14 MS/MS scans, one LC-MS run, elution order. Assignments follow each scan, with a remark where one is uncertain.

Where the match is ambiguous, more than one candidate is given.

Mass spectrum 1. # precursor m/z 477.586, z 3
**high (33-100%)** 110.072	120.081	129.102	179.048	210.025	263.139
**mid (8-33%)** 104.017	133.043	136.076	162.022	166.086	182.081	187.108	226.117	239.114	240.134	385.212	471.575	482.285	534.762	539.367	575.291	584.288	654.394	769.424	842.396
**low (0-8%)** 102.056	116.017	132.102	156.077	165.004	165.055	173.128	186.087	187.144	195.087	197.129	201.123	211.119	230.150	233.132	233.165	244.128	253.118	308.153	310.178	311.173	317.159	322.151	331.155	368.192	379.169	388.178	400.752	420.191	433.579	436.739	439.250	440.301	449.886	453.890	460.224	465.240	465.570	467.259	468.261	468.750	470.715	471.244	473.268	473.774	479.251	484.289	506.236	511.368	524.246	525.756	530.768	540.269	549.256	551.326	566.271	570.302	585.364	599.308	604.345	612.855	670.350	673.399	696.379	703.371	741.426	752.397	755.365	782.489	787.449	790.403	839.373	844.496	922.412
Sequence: KQDNIAVKANAVC(cam) 60%
Identified fragments:
y1	179.048
b2-H2O^2	120.081
C(cam) immonium	133.043
b7	769.424
precursor-H2O^3	471.575
b7^2	385.212
b2-NH3	240.134
b5	599.308
y9^2	473.268
b7-NH3	752.397
a7	741.426
b6	670.350

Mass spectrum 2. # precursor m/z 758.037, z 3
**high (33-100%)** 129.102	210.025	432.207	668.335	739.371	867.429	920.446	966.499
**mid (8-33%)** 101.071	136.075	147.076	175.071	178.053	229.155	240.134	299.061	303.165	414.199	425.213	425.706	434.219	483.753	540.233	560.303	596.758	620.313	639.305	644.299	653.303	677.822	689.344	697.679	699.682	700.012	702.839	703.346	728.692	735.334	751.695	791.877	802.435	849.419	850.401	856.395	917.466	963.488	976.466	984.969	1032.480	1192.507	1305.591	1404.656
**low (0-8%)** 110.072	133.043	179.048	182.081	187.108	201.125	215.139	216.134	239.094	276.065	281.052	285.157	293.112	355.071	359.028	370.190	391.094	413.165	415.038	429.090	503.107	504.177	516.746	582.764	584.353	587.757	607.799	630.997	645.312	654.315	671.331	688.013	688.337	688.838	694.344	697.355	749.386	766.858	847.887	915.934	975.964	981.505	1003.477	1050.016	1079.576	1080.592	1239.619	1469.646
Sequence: SSKEKEIDDC(cam)LVQAKDRSY with an M+1 precursor 99%
Identified fragments:
y7	867.429
y6	739.371
y8	966.499
y15^2	920.446
y5	668.335
b4	432.207
y14^2	856.395
y3	425.213
y16^2	984.969
y17^3 M+1	700.012
precursor-H2O^3	751.695
b12^2 M+1	703.346
b11^2	653.303
y10^2	620.313
y7-NH3	850.401
y4	540.233
b10^2	596.758
y11^2	677.822
y8^2	483.753
y13^2	791.877
Y immonium	136.075
b8	917.466
y17^3	699.682
b6	689.344
y7-NH3^2	425.706
y7^2	434.219
y12^2	735.334
b4-H2O	414.199
b10	1192.507
b2	175.071
b7	802.435
y16-NH3^2	976.466
b11	1305.591
b12^2	702.839
b9	1032.480
a2	147.076
b3	303.165
y7-H2O	849.419
Q immonium	101.071
b5	560.303
y18^3	728.692
b11-H2O^2	644.299
b12	1404.656
int. SK	216.134
y1	182.081
y16-H2O^2	975.964
b6-H2O	671.331
b10-H2O^2	587.757
b9^2	516.746
y14-NH3^2	847.887
int. DDC(cam)	391.094
y6^2	370.190
y9	1079.576
C(cam) immonium	133.043
b13^2	766.858
int. IDDC(cam)	504.177
b3-H2O	285.157
y12	1469.646
int. DC(cam)	276.065
y10	1239.619

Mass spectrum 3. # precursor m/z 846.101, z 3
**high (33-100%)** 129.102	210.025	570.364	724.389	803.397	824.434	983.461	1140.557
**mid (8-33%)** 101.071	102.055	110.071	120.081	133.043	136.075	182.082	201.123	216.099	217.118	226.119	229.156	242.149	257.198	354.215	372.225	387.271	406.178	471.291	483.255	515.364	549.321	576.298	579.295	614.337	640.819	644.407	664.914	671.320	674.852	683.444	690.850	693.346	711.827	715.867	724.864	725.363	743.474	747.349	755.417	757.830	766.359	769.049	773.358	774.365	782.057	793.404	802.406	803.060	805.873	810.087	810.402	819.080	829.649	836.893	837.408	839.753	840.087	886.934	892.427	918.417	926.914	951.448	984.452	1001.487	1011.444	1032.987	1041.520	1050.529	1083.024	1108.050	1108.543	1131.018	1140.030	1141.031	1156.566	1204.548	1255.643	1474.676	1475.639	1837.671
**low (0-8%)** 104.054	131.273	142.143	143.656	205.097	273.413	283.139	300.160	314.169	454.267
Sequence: KKDVVIQDDDVEC(cam)TM(ox)VEKRVL with an M+1 precursor 99%
Identified fragments:
b2^2	129.102
precursor-CH4SO^3	824.434
y20^3 M+1	803.397
y16^2	983.461
b5	570.364
precursor-NH3^3	840.087
y4	515.364
b2	257.198
y15^2	926.914
y20^3	803.060
y17^2	1032.987
y19-CH4SO^2 M+1	1108.543
y6	743.474
y19^2	1140.030
b4	471.291
y3	387.271
b6	683.444
y9^2	576.298
b3	372.225
y5	644.407
C(cam) immonium	133.043
y10^2	640.819
Q immonium	101.071
b3-H2O	354.215
y19-CH4SO^2	1108.050
b10	1156.566
b11	1255.643
E immonium	102.055
precursor-H2O^3	839.753
y15-NH3^2	918.417
b4-NH3	454.267
M immonium	104.054
int. DVV	314.169

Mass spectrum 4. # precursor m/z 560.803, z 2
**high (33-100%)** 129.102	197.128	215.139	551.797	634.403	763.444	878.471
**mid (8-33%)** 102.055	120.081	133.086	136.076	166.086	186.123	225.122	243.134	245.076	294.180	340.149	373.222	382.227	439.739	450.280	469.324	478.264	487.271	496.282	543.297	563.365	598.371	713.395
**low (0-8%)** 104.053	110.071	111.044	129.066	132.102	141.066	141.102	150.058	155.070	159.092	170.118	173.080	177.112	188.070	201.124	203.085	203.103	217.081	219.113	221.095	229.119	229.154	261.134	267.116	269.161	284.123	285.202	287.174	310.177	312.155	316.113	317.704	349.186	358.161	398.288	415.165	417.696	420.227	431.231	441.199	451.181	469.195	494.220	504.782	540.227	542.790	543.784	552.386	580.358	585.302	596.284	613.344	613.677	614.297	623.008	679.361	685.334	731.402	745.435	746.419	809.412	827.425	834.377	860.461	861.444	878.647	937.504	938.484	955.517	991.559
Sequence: ELDEALRKF 99%
Identified fragments:
a2	215.139
precursor-H2O^2	551.797
y7	878.471
y5	634.403
y6	763.444
y4	563.365
b2-H2O	225.122
y7^2	439.739
b3-H2O	340.149
int. DE	245.076
F immonium	120.081
b8^2	478.264
y6-H2O^2	373.222
y3	450.280
y8^2	496.282
y6^2	382.227
a1	102.055
b2	243.134
y1	166.086
int. ALRK	469.324
y2	294.180
y8-H2O^2	487.271
int. DEA	316.113
int. RK	285.202
int. LRK	398.288
b4-H2O	469.195
int. DE-CO	217.081
b8	955.517
y6-H2O	745.435
b3	358.161
y7-NH3	861.444
b7-H2O	809.412
y5^2	317.704
int. LD	229.119
y7-H2O	860.461
b7	827.425
y8	991.559
b8-H2O	937.504
y6-NH3	746.419
b5-H2O	540.227
int. LD-CO	201.124
y7-NH3^2	431.231

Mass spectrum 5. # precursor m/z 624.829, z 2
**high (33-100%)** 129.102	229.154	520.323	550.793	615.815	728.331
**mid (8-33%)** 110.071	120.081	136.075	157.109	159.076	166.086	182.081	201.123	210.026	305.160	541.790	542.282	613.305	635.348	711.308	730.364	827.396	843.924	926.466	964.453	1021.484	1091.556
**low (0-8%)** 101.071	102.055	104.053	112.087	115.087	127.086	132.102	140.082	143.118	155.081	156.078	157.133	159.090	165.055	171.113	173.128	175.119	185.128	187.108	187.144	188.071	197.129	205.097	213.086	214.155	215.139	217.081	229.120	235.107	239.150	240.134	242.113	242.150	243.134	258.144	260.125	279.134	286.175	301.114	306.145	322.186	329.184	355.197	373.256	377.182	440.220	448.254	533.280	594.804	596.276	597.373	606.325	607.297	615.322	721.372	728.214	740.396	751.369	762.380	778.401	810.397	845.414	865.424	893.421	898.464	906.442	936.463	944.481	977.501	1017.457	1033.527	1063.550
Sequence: RNNIDDVVRF with an M+1 precursor 99%
Identified fragments:
precursor-NH3^2	615.815
b6	728.331
y4	520.323
b5	613.305
F immonium	120.081
y5	635.348
y1	166.086
y2-NH3	305.160
b7	827.396
b9^2	541.790
b8	926.466
b6-NH3	711.308
y9	1091.556
R-NH3 immonium	112.087
b5-NH3	596.276
precursor-H2O^2	615.322
y8	977.501
y2	322.186
b9-NH3^2	533.280

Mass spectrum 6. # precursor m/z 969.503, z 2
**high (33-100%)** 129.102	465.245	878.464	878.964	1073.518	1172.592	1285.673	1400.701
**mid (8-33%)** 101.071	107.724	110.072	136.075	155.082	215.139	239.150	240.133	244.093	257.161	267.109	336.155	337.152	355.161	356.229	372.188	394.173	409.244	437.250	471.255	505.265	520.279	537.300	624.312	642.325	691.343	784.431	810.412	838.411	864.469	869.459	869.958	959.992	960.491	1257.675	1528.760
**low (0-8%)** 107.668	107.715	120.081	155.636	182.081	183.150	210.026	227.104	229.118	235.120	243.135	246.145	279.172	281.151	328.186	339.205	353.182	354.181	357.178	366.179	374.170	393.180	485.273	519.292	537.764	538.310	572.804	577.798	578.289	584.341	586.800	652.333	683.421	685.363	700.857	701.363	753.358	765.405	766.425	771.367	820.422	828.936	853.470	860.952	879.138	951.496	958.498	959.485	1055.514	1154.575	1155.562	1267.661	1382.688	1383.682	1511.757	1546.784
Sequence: ELQASRVSSDVIDQKVY with an M+1 precursor 99%
Identified fragments:
b16^2 M+1	878.964
b16^2	878.464
b13	1400.701
b12	1285.673
b10	1073.518
b11	1172.592
b14	1528.760
b16-NH3^2	869.958
b16-H2O^2	869.459
y3	409.244
precursor-NH3^2	960.491
int. DQ	244.093
int. QKV	356.229
y4	537.300
int. DQK	372.188
Q immonium	101.071
Y immonium	136.075
int. QK	257.161
y7	864.469
a12	1257.675
precursor-H2O^2	959.992
int. DQKV	471.255
y4-NH3	520.279
a2	215.139
b7	784.431
y5	652.333
b11^2	586.800
b3-H2O	353.182
b14-NH3	1511.757
b6	685.363
b15^2	828.936
int. IDQK	485.273
b9	958.498
y2	281.151
b13-NH3	1383.682
y4-H2O	519.292
int. IDQ	357.178
b15-NH3^2	820.422
b11-NH3	1155.562
b2	243.135
b13^2 M+1	701.363
b10-H2O	1055.514
b11-H2O^2	577.798
b13-H2O	1382.688
y6	765.405
b12-H2O	1267.661
b13^2	700.857
b7-H2O	766.425
y1	182.081
b11-H2O	1154.575
int. ID	229.118
b11-NH3^2	578.289
int. DVI	328.186

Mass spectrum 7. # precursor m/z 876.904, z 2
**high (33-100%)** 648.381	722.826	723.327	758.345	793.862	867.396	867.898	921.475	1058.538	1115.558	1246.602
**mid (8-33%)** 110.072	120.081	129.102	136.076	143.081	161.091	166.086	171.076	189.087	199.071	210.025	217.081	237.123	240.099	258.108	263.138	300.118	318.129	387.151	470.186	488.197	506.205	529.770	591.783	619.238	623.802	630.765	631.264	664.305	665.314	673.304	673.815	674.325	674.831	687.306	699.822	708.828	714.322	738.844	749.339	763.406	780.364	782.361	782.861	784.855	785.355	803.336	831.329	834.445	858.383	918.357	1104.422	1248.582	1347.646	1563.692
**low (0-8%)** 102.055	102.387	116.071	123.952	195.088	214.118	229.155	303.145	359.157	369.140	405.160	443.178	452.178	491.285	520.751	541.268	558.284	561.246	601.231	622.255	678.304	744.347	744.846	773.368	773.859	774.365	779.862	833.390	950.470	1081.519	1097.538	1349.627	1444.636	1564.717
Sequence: STSETMGHSADRLAAAF with an M+1 precursor 99%
Identified fragments:
y9	921.475
y11	1115.558
b15^2	758.345
b14^2 M+1	723.327
b16^2	793.862
precursor-H2O^2 M+1	867.898
b14^2	722.826
y10	1058.538
y6	648.381
precursor-H2O^2	867.396
y12	1246.602
y8	834.445
b5-H2O	488.197
b2	189.087
y13	1347.646
y1	166.086
y15^2 M+1	782.861
b13^2	687.306
b3-H2O	258.108
y15^2	782.361
int. TSE	318.129
a8	803.336
b8	831.329
H immonium	110.072
int. AA	143.081
b5	506.205
int. SE	217.081
b12^2 M+1	631.264
F immonium	120.081
y13^2 M+1	674.831
y2	237.123
b15-H2O^2	749.339
b16-NH3^2	785.355
a2	161.091
y7	763.406
y13^2	674.325
b16-H2O^2	784.855
int. TSE-H2O	300.118
b12^2	630.765
b2-H2O	171.076
b4-H2O	387.151
y12^2	623.802
y10^2	529.770
b6-H2O	619.238
y14^2	738.844
b11	1104.422
b9	918.357
y13-H2O^2	665.314
int. SE-H2O	199.071
b14	1444.636
y11^2	558.284
int. AAA	214.118
b4	405.160
b13-H2O^2	678.304
E immonium	102.055
b12-NH3^2	622.255
int. GH	195.088
y11-H2O	1097.538

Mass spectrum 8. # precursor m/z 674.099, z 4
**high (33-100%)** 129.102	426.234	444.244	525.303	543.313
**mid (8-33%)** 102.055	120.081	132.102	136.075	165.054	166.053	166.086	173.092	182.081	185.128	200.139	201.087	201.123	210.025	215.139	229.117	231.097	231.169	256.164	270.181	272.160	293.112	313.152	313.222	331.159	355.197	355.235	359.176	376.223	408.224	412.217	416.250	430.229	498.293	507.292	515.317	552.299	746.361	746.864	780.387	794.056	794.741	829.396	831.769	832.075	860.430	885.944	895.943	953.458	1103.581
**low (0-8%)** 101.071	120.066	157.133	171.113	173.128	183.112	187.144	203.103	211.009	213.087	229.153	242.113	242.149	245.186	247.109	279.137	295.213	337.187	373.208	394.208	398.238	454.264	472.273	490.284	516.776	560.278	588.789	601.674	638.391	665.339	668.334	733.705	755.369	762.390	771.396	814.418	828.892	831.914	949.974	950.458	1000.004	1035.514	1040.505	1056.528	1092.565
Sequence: AKLTEAAEQNKEAIRSAKEEIAEY with an M+1 precursor 35%
Identified fragments:
b5	543.313
b5-H2O	525.303
y1	182.081
b2	200.139
y2-H2O	293.112
Y immonium	136.075
y13-NH3^2 M+1	746.864
a5	515.317
b5^2	272.160
y21^3	794.056
E immonium	102.055
b3	313.222
y13-NH3^2	746.361
b3-H2O	295.213
b2-NH3	183.112
int. KLTE	472.273
b10	1056.528
Q immonium	101.071

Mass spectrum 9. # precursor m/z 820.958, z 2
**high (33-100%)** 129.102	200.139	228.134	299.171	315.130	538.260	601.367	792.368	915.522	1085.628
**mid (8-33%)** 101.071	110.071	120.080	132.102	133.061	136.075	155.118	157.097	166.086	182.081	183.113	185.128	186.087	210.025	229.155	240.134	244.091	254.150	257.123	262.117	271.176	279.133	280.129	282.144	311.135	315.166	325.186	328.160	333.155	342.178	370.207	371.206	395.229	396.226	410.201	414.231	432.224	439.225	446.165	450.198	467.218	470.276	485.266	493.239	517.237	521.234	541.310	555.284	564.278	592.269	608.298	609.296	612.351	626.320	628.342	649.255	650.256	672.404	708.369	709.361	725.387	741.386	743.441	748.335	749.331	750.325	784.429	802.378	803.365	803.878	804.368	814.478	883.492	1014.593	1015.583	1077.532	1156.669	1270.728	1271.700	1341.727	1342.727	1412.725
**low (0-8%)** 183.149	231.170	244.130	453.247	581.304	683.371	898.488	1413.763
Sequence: NLAANAAVTAAAKGQGVL with an M+1 precursor 99%
Identified fragments:
b2	228.134
b3	299.171
int. GV-CO	129.102
a2	200.139
y10	915.522
b6-NH3	538.260
y12	1085.628
y6	601.367
y11	1014.593
y8	743.441
b7-NH3	609.296
b6	555.284
y9	814.478
int. AAN	257.123
b4	370.207
y7	672.404
int. AANA	328.160
y13	1156.669
b7	626.320
a3	271.176
int. GV	157.097
b8	725.387
b3-NH3	282.144
int. AN	186.087
int. TAAA	315.166
Q immonium	101.071
b8-NH3	708.369
b5-NH3	467.218
int. GQGV	342.178
int. KGQG	371.206
y1	132.102
int. LA	185.128
y2	231.170
int. TAA	244.130
y10-NH3	898.488

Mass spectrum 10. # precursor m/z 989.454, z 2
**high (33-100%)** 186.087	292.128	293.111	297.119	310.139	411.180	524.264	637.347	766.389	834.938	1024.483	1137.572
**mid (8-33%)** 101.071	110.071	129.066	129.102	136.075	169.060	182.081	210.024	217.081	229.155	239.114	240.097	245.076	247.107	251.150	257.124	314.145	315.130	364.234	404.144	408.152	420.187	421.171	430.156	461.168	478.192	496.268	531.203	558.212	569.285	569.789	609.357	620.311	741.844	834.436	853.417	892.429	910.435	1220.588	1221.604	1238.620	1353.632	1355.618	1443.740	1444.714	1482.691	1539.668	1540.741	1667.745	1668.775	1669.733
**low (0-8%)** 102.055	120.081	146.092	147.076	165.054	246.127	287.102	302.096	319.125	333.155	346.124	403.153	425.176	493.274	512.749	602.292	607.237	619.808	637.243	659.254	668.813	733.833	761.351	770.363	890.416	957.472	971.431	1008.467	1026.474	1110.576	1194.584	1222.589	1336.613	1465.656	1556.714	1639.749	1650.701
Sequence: C(cam)LHLIESGNLTDEGQQY with an M+1 precursor 99%
Identified fragments:
y2-H2O	292.128
y2-NH3	293.111
b5	637.347
y2	310.139
b4	524.264
b3	411.180
int. EGQ-H2O	297.119
b10	1137.572
b9	1024.483
b6	766.389
int. GQ	186.087
int. GQQ	314.145
Q immonium	101.071
y1	182.081
int. DE	245.076
b13	1482.691
b12	1353.632
b11	1238.620
y3-H2O	420.187
H immonium	110.071
int. ES	217.081
b11-NH3	1221.604
y3-NH3	421.171
y4-NH3	478.192
b15	1667.745
int. QQ	257.124
b7	853.417
b8	910.435
Y immonium	136.075
a4	496.268
int. LH	251.150
b13^2	741.844
int. EGQ	315.130
int. DEGQ	430.156
b11^2 M+1	620.311
b11-H2O	1220.588
b10^2 M+1	569.789
b10^2	569.285
b8-H2O	892.429
int. LHL	364.234
a5	609.357
b12-NH3	1336.613
a2	246.127
int. DEG	302.096
E immonium	102.055
b11^2	619.808
int. TDE	346.124
int. HLIE	493.274
b12-NH3^2	668.813
y5-NH3	607.237
b13-NH3	1465.656
b9^2	512.749
b14^2	770.363
b14-H2O^2	761.351

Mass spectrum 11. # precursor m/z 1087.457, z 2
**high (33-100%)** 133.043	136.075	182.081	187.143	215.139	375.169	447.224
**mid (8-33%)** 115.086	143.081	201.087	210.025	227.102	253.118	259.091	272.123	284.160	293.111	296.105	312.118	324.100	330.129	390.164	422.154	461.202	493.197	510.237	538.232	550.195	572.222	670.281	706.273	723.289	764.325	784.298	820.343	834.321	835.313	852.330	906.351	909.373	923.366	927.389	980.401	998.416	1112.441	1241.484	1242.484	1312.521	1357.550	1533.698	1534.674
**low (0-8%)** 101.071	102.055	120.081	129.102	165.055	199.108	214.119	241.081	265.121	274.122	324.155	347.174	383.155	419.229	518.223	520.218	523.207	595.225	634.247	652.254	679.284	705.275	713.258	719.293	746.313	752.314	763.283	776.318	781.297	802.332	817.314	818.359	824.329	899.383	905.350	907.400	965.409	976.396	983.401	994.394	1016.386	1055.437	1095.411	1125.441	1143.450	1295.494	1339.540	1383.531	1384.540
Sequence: TIC(cam)YPEYAGSNTYEEAAAY with an M+1 precursor 99%
Identified fragments:
b3	375.169
Y immonium	136.075
y1	182.081
C(cam) immonium	133.043
a2	187.143
b2	215.139
int. YPE	390.164
b4	538.232
y2	253.118
int. EEA	330.129
b6	764.325
b7	927.389
int. EEA-H2O	312.118
a4	510.237
int. YEE	422.154
int. C(cam)YPE	550.195
int. PEYA	461.202
int. EAA	272.123
b7-H2O	909.373
E immonium	102.055
y8-H2O	899.383
int. AAA	214.119
b4-H2O	520.218
y3	324.155
int. PEYAG	518.223
a3	347.174
b6-H2O	746.313

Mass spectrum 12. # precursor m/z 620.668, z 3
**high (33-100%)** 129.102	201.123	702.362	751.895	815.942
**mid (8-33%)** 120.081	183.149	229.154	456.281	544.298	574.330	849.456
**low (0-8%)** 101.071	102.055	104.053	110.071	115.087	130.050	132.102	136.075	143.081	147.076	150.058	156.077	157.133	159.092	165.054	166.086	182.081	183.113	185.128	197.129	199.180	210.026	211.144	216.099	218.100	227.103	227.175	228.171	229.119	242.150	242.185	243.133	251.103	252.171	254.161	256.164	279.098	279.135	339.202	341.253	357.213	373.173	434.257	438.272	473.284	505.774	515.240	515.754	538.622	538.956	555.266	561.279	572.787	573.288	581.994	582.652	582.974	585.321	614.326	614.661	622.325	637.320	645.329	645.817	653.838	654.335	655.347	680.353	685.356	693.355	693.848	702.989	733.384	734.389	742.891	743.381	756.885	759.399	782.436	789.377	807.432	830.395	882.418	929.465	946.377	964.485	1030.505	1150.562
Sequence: DLKVPRWDFQTGRQL with an M+1 precursor 99%
Identified fragments:
y11^2	702.362
y12^2	751.895
y13^2	815.942
a2	201.123
b4	456.281
y7	849.456
F immonium	120.081
y5	574.330
y13^3	544.298
int. PRWD	555.266
b2	229.119
int. LK	242.185
y10^2 M+1	654.335
Q immonium	101.071
y12-NH3^2	743.381
y4	473.284
b4-H2O	438.272
y13-NH3^2	807.432
b3-H2O	339.202
y14^3	581.994
b3	357.213
y9	1150.562
precursor-NH3^3	614.661
int. PRWDFQ	830.395
int. LKV	341.253
y1	132.102
int. KV	228.171
y2-NH3	243.133
y10^2	653.838
y6-NH3	685.356
int. PR	254.161
precursor-H2O^3	614.326
y12-H2O^2	742.891
y11-H2O^2	693.355
y2-H2O	242.150
b8^2	505.774
W immonium	159.092
y8	964.485
int. VP	197.129

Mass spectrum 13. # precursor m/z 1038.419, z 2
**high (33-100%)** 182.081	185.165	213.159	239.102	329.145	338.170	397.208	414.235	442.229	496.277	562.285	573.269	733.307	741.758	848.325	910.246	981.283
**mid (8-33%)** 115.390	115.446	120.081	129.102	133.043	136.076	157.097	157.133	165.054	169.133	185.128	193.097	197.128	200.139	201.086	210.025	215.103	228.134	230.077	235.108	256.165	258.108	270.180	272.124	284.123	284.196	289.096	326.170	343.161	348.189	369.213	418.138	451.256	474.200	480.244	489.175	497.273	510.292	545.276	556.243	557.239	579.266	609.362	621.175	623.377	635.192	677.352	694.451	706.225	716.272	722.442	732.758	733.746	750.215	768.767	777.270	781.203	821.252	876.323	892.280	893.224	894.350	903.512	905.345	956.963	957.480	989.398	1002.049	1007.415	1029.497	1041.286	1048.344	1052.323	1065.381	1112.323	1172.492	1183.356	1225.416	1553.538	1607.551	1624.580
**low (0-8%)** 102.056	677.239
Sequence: VDNLMC(cam)DGC(cam)C(cam)QEAAIVGY with an M+1 precursor 99%
Identified fragments:
b5	573.269
b3	329.145
y1	182.081
b4	442.229
y2	239.102
y3	338.170
a4	414.235
b6	733.307
b7	848.325
Y immonium	136.076
int. DNL	343.161
b5-NH3	556.243
int. DNLM	474.200
int. C(cam)QE	418.138
b9	1065.381
b6-NH3	716.272
b14	1624.580
b10	1225.416
int. C(cam)QEA	489.175
y4	451.256
int. AAI	256.165
a5	545.276
b9-NH3	1048.344
b8	905.345
b2	215.103
int. IVG	270.180
C(cam) immonium	133.043
b14-NH3	1607.551
b13	1553.538
int. AIV	284.196
int. EAA	272.124
E immonium	102.056

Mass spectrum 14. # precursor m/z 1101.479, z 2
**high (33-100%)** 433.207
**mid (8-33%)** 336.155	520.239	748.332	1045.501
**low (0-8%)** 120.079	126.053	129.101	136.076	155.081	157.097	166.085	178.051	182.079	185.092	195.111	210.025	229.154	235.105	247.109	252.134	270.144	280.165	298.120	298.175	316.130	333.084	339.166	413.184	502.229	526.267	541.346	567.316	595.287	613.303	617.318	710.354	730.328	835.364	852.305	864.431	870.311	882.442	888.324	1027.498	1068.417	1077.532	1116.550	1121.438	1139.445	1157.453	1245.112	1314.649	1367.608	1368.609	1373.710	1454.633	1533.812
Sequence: AYFN(deam)GC(cam)SSPTAPLSPMSPPGY 90%
Identified fragments:
y4	433.207
y3	336.155
y7	748.332
y5	520.239
y10	1045.501
b11	1157.453
int. SP	185.092
b11-H2O	1139.445
y8	835.364
int. PTA	270.144
int. PG	155.081
int. SP-CO	157.097
int. PLS	298.175
int. SPM	316.130
int. PLSPMS	613.303
int. SPM-H2O	298.120
F immonium	120.079
int. PPG	252.134
Y immonium	136.076
y13	1314.649
b14	1454.633
int. PLSPM	526.267
int. PTAPLS	567.316
int. PP	195.111
b8-H2O	870.311
b8	888.324
y7-H2O	730.328
y1	182.079
y5-H2O	502.229
b2	235.105
b13 M+1	1368.609
y11	1116.550
b10-H2O	1068.417
y10-H2O	1027.498
int. PMSP	413.184
int. PLS-H2O	280.165
b13	1367.608
int. N(deam)GC(cam)	333.084
int. SPPG	339.166

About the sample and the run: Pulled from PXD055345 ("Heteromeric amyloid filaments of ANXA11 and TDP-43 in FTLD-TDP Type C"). This one is from Homo sapiens. The sample: material: prefrontal cortex, sarkosyl-insoluble filament extract; clinical group: FTLD-TDP type C; extract: sarkosyl-insoluble, chymotrypsin digest; fraction: 2. Peptides were generated by digestion with chymotrypsin. Fragmentation by HCD; spectra measured on Q Exactive Plus.